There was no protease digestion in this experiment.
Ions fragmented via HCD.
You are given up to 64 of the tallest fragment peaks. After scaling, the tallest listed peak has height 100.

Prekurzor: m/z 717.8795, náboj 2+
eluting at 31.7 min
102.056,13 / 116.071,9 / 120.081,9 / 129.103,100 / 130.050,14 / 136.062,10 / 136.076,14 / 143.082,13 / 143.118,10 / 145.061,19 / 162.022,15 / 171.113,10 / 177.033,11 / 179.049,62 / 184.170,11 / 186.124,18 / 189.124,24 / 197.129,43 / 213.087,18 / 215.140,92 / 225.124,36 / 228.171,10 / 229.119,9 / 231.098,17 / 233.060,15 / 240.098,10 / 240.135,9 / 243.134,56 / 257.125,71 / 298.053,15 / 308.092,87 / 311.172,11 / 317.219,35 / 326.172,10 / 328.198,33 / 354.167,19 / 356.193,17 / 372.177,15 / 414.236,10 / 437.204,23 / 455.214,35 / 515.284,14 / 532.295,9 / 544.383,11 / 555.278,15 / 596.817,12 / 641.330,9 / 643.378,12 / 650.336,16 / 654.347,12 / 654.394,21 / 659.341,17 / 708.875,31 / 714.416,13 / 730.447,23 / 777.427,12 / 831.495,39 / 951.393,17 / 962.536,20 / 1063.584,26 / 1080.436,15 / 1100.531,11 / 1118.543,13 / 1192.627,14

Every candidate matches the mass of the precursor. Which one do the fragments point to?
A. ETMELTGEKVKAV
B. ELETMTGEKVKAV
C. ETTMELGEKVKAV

Answer B: ELETMTGEKVKAV. Matched b and y ions stand at 8 for A, 14 for B and 7 for C.

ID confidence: 0.99
Peak identities: 102.056 is a1; 171.113 is y2-H2O; 189.124 is y2; 215.140 is a2; 225.124 is b2-H2O; 243.134 is b2; 317.219 is y3; 354.167 is b3-H2O; 372.177 is b3; 414.236 is int. GEKV; 455.214 is b4-H2O; 532.295 is y10++; 544.383 is y5; 596.817 is y11++; 650.336 is b12-H2O++; 659.341 is b12++; 708.875 is precursor-H2O++; 730.447 is y7; 831.495 is y8; 962.536 is y9; 1063.584 is y10; 1100.531 is b10-H2O; 1118.543 is b10; 1192.627 is y11